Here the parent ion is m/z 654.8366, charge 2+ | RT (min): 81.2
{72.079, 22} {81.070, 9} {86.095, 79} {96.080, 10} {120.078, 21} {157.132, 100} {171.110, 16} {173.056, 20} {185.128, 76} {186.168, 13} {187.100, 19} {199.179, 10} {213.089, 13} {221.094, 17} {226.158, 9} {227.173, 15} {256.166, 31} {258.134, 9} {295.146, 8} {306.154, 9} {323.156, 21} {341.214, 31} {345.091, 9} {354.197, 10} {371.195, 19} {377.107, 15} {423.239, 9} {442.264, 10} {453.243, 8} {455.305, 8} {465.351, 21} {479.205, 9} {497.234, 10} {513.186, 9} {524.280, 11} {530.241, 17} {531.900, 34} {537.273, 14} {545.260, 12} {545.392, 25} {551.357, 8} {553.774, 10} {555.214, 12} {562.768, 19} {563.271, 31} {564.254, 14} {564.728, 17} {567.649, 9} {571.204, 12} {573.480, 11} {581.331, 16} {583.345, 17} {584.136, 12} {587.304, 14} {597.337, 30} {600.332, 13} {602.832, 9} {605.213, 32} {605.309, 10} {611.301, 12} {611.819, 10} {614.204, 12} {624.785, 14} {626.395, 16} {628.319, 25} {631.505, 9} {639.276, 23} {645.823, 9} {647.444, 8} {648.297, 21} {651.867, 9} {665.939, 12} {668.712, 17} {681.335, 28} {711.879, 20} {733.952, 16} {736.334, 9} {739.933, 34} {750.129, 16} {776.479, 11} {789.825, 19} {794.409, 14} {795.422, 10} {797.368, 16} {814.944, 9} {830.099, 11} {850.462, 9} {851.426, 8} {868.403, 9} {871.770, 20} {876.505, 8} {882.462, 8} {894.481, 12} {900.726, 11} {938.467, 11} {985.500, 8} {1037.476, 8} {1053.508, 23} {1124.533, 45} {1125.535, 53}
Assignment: AIADGSLLDFMR
Probability: 99%
Modifications: none
Precursor mass error: +3.3 ppm
Backbone bonds with an ion: 6 of 11
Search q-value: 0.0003
Source protein: phosphoenolpyruvate carboxylase (L484_018660, W9RZ79)
Location: 424-435
Peaks accounted for: 86.095: Imm-L/I, 120.078: Imm-F, 157.132: a2, 185.128: b2, 256.166: b3, 306.154: y2, 371.195: b4, 497.234: b6-H2O, 553.774: y10-H2O^2, 562.768: y10^2, 600.332: a7, 628.319: b7, 645.823: precursor-H2O^2, 681.335: y5, 794.409: y6, 938.467: y8, 985.500: b10-H2O, 1053.508: y9, 1124.533: y10, 1125.535: y10+i

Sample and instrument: The biological material was derived from Morus alba. Protease for the digest: trypsin. Precursors were fragmented using CID; instrument: 6550 iFunnel Q-TOF LC/MS.